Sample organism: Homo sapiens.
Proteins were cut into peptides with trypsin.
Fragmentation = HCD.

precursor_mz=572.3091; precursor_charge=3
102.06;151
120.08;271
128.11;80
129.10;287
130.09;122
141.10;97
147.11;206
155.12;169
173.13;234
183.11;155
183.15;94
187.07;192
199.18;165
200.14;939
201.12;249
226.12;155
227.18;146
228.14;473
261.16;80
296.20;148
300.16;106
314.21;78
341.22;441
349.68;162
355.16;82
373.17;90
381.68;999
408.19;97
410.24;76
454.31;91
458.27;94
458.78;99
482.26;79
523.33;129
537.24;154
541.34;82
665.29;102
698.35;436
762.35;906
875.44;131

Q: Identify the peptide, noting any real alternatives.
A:
* NILLSIGELPQEM(ox)NK | high

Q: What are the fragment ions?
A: 102.06 imm(E); 129.10 y_1-H2O+; 130.09 y_1-NH3+; 147.11 y_1+; 173.13 int(LS-CO); 183.11 int(LS-H2O); 187.07 int(GE); 199.18 int(IL-CO); 200.14 a_2+; 201.12 int(LS); 226.12 int(PQ); 227.18 int(IL); 228.14 b_2+; 261.16 y_2+; 296.20 int(LLS-H2O); 300.16 int(IGE); 314.21 int(LLS); 341.22 b_3+; 349.68 y_6-CH4SO++; 355.16 int(PQE); 373.17 y_6-NH3++; 381.68 y_6++; 408.19 y_3+; 454.31 b_4+; 523.33 b_5-H2O+; 537.24 y_4+; 541.34 b_5+; 665.29 y_5+; 698.35 y_6-CH4SO+; 762.35 y_6+; 875.44 y_7+

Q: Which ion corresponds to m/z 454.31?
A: The ion b_4+ accounts for m/z 454.31: the first 4 residues (NILL), charge 1+.